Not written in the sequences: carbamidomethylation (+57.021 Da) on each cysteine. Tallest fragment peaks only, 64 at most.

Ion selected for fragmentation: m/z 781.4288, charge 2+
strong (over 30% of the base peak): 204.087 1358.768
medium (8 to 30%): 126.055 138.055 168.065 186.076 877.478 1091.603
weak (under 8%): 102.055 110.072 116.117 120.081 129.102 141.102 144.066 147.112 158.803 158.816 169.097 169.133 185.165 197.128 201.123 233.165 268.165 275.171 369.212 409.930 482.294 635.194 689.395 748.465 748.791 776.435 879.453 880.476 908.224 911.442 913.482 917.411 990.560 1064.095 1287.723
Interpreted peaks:
147.112 → y1 +K
275.171 → y3 +GA
689.395 → y7
776.435 → y8 +S
877.478 → y9 +T
990.560 → y10 +L
1091.603 → y11 +T
1287.723 → y13 +PV
169.097 → b2 +AP
268.165 → b3 +V
369.212 → b4 +T
482.294 → b5 +L
129.102 → y1-H2O
201.123 → y2-NH3
141.102 → a2
138.055 → HexNAc fragment
144.066 → HexNAc fragment
168.065 → HexNAc-2H2O
186.076 → HexNAc-H2O
204.087 → HexNAc
1358.768 → Y0
169.133 → int(PV-CO)
197.128 → int(PV)
Candidate peptides:
#1 APVTLTSGILMGAK with O-linked sugar of composition HexNAc1 (+203.079 Da) (unlocalised) - 0.90

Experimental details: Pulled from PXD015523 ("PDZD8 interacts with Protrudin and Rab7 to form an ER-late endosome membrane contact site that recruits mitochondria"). The sample was taken from Homo sapiens. Recorded for this sample: strain: HCT116; material: cells; treatment: DSP crosslinking; extract: immunoprecipitation, on-bead tryptic digest. Protease for the digest: trypsin. The instrument in this experiment was Q Exactive Plus. Multiply charged fragments may be listed at their singly charged m/z, since the data were charge-deconvoluted.